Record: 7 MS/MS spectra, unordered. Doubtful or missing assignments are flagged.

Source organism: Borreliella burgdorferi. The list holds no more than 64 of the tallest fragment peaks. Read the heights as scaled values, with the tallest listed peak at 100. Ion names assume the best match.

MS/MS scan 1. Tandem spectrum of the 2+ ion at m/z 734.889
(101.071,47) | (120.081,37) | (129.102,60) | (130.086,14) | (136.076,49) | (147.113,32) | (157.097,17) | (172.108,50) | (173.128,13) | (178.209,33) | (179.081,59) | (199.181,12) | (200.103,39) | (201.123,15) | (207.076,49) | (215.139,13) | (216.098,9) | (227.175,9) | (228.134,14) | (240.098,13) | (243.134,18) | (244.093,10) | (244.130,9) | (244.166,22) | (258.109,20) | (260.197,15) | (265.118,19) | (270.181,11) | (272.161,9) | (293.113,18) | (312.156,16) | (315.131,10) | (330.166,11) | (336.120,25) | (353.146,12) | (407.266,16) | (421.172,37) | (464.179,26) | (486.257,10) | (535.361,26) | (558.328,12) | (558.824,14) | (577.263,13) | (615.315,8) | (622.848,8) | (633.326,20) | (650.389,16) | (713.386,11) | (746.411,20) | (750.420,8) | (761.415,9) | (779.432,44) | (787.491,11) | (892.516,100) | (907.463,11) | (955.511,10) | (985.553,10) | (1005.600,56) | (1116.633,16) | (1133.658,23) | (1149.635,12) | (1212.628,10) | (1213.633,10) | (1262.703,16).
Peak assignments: 101.071: Imm-Q, 120.081: Imm-F, 129.102: y1-H2O, 130.086: y1-NH3, 136.076: Imm-Y, 147.113: y1, 260.197: y2, 407.266: y3, 486.257: internal IEDK, 535.361: y4, 558.328: y9-H2O^2, 558.824: y9-NH3^2, 622.848: y10-H2O^2, 650.389: y5, 761.415: y6-H2O, 779.432: y6, 892.516: y7, 1005.600: y8, 1116.633: y9-NH3, 1133.658: y9, 1262.703: y10
Leading candidate: (ac)-YEQIIEDKFLK with an M+1 precursor (0.98)

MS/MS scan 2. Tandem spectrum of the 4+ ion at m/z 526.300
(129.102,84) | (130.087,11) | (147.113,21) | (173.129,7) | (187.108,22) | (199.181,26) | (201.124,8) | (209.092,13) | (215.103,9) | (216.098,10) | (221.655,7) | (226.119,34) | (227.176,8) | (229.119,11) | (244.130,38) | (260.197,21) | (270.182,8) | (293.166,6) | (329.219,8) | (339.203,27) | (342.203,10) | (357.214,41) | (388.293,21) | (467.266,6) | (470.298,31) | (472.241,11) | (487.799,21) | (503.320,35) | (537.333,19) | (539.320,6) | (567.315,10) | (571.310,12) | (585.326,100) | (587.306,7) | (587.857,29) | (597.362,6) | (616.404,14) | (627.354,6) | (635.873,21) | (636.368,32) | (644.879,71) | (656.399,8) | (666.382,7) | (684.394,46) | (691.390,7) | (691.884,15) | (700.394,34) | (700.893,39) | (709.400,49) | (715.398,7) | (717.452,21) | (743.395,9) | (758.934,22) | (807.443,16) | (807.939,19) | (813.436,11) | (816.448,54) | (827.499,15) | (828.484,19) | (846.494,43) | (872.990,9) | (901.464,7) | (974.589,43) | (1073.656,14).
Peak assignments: nothing assigned
Leading candidate: no peptide assigned

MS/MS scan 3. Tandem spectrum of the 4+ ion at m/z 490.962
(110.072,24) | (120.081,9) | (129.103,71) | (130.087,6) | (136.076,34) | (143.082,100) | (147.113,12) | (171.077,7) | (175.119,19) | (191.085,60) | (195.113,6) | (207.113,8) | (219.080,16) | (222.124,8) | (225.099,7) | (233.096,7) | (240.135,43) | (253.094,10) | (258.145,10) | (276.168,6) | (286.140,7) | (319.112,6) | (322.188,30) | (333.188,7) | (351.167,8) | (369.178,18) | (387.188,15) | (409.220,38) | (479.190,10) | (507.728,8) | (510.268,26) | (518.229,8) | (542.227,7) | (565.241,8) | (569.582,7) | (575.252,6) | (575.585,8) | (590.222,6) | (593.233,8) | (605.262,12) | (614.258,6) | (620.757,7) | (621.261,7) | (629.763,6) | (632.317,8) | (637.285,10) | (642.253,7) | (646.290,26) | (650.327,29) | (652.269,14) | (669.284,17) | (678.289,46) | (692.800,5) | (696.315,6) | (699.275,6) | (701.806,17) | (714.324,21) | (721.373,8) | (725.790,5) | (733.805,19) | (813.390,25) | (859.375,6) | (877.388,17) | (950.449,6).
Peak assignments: 110.072: Imm-H, 120.081: Imm-F, 136.076: Imm-Y, 175.119: y1, 191.085: a2, 219.080: b2, 225.099: internal DH-CO, 240.135: internal EK-H2O, 253.094: internal DH, 258.145: internal EK, 322.188: y2, 369.178: internal EKE-H2O, 387.188: internal EKE, 409.220: y3, 479.190: internal PEDH, 507.728: y8^2, 510.268: y4, 518.229: internal MEKE, 542.227: b9^2, 565.241: y9^2, 605.262: b5, 620.757: y10-H2O^2, 621.261: y10-H2O^2 13C, 629.763: y10^2, 642.253: internal PEDHY, 646.290: y11-CH4SO^2, 650.327: y6-CH4SO, 652.269: b11^2, 669.284: y11-H2O^2, 678.289: y11^2, 696.315: y6-H2O, 699.275: internal PEDHYG, 714.324: y6, 725.790: b12^2, 733.805: y12-H2O^2, 813.390: y7-CH4SO, 859.375: y7-H2O, 877.388: y7, 950.449: y8-CH4SO
Leading candidate: SMEKEPEDHYGM(ox)TSFR with an M+1 precursor (0.99)

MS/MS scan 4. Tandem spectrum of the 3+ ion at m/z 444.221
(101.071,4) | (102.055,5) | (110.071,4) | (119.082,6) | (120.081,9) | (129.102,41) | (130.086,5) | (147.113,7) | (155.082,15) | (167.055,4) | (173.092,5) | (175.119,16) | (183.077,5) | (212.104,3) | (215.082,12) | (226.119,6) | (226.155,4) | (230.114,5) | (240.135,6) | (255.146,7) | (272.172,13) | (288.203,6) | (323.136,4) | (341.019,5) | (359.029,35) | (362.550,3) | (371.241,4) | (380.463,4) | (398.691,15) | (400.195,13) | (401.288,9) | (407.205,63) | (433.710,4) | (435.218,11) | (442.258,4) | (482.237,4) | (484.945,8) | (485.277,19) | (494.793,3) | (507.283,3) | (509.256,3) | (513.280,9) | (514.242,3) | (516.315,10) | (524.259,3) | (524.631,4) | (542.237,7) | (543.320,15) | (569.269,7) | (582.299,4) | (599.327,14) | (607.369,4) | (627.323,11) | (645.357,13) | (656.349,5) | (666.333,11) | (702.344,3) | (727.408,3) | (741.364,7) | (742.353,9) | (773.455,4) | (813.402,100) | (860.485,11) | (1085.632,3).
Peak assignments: nothing assigned
Leading candidate: unassigned

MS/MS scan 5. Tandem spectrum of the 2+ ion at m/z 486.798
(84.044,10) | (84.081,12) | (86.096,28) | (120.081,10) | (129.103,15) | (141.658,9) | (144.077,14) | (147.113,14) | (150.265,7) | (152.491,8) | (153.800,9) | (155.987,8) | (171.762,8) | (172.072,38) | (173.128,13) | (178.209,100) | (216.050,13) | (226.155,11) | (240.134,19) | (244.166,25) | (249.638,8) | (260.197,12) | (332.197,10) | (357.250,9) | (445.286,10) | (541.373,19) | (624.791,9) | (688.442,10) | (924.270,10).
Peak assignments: 84.044: Imm-Q-NH3, 84.081: Imm-K-NH3, 86.096: Imm-L/I, 120.081: Imm-F, 129.103: y1-H2O, 147.113: y1, 226.155: y2-H2O, 244.166: y2, 332.197: internal IFA, 357.250: y3, 445.286: internal IFAL, 541.373: y5, 688.442: y6
Leading candidate: (ac)-QIFALLPK with an M+1 precursor (0.85); or (ac)-Q(deam)IFALLPK (0.05)

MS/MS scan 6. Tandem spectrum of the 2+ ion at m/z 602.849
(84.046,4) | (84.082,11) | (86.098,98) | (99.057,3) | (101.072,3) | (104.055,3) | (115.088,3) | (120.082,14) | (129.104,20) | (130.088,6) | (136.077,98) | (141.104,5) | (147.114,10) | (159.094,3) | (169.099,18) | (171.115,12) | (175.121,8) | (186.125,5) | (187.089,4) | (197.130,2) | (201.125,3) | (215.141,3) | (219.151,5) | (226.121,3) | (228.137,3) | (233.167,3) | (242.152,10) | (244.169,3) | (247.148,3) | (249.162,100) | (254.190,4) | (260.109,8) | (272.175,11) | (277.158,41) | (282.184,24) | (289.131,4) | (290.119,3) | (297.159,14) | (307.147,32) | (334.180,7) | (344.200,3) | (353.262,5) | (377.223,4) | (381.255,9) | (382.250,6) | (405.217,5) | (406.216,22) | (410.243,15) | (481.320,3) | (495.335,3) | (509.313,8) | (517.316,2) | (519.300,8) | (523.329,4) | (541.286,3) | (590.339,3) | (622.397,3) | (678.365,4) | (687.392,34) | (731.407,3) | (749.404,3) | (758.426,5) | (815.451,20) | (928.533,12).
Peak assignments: 84.082: Imm-K-NH3, 86.098: Imm-L/I, 129.104: y1-H2O, 130.088: y1-NH3, 136.077: Imm-Y, 141.104: internal AP-CO, 147.114: y1, 169.099: internal AP, 171.115: internal IG, 226.121: internal GAP, 242.152: internal IGA, 249.162: a2, 260.109: internal VC(cam), 277.158: b2, 282.184: internal PAI, 289.131: y2-H2O, 290.119: y2-NH3, 297.159: internal GAPA, 307.147: y2, 334.180: internal YIG, 344.200: y6^2, 381.255: internal PAIV, 405.217: internal YIGA, 406.216: y3, 519.300: y4, 541.286: internal PAIVC(cam), 590.339: y5, 687.392: y6, 758.426: y7, 815.451: y8, 928.533: y9
Leading candidate: IYIGAPAIVC(cam)K (0.99)

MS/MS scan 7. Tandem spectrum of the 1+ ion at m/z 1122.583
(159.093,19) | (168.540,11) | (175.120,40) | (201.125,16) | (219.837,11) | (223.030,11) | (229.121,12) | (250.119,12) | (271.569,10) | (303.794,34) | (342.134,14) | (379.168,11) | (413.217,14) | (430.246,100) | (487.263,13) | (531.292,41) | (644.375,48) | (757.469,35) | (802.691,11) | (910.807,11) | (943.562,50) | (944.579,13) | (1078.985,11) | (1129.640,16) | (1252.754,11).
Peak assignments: 175.120: y1, 531.292: y4, 644.375: y5, 757.469: y6
Leading candidate: LT(ph)ALLQ(deam)NLR (0.85); or LT(ph)ALLQN(deam)LR (0.05)